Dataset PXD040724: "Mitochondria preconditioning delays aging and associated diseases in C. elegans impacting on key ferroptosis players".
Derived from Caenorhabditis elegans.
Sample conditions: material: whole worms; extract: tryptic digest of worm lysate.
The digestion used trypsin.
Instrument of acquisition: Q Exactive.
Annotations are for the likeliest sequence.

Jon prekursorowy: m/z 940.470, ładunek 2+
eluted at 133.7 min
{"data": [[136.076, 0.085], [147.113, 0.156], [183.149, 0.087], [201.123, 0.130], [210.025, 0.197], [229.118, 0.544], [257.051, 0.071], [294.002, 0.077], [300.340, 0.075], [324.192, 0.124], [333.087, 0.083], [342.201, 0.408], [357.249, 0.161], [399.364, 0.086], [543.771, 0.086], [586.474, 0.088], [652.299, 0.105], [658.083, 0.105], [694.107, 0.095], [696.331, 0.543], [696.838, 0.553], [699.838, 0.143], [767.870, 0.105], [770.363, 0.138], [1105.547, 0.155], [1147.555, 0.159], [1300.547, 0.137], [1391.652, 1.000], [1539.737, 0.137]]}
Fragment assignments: 147.11 = y1+ | 201.12 = a2+ | 229.12 = b2+ | 324.19 = b3-H2O+ | 342.20 = b3+ | 357.25 = y3+ | 696.33 = y12++ | 696.84 = y12++ iso1 | 1391.65 = y12+
Top hit: EVLFPFGFHC(+57.02)TGMPIK [fairly confident, 90%]
Molecular formula: C89H130N20O21S2; Calculated monoisotopic mass: 1878.9161 Da; Explained intensity: 62%; Protein match: Leucine--tRNA ligase (lars-1, Q09996); Residues whose order the peaks leave open: E1-V2, P5-M13, P14-I15